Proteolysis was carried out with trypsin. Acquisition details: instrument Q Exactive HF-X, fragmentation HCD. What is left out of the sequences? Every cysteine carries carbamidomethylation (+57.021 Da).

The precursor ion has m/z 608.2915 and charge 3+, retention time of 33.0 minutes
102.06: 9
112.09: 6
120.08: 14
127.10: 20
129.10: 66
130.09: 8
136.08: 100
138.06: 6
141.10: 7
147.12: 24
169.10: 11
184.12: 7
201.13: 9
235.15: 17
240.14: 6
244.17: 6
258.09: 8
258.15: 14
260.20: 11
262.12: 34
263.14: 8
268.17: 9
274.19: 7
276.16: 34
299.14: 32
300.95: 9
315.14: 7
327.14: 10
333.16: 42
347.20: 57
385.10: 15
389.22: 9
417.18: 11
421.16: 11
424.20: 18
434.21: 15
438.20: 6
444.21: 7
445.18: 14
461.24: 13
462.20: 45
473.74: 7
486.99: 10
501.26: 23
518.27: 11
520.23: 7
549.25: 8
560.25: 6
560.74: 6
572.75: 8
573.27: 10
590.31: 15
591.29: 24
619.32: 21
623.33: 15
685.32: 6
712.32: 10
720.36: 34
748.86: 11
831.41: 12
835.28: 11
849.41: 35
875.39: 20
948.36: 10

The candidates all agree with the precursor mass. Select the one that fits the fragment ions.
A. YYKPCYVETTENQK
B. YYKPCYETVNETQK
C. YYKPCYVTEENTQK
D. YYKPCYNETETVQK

A - YYKPCYVETTENQK.

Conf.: 0.99
Fragment assignments: immonium Y at 136.08, y1-H2O at 129.10, y7 at 849.41, y6 at 720.36, a2 at 299.14, y1 at 147.12, y5 at 619.32, b6 at 875.39, y2-NH3 at 258.15, y7-H2O at 831.41, y12++ at 748.86, y4 at 518.27, PCY internal at 421.16, b5 at 712.32, b2 at 327.14, y3 at 389.22, immonium E at 102.06, YKPC internal at 549.25, y1-NH3 at 130.09, PCYV internal at 520.23, b6++ at 438.20